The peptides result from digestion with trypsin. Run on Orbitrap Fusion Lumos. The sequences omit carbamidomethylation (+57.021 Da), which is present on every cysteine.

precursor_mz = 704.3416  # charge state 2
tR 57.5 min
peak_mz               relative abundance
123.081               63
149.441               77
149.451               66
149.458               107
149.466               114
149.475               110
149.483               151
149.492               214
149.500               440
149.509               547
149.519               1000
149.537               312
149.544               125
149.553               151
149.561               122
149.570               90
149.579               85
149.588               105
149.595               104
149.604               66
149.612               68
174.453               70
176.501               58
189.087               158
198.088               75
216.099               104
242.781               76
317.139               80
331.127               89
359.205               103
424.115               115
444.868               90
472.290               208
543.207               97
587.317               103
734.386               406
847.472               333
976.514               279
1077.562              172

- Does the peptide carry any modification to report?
  No.

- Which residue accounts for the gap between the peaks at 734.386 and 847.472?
  Gap 113.086: leucine or isoleucine (L/I), residue mass 113.084.

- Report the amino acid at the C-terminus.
  R, arginine.

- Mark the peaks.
  359.205: y3 +SPR, 472.290: y4 +I, 587.317: y5 +D, 734.386: y6 +F, 847.472: y7 +I, 976.514: y8 +E, 1077.562: y9 +T, 331.127: b3 +SEN, 543.207: b5-H2O, 189.087: a2

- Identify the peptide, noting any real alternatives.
  SENTEIFDISPR, 99%

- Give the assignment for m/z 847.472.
  The identity of the m/z 847.472 peak is y7: the last 7 residues (IFDISPR), charge 1+.

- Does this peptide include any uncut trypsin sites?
  There are none.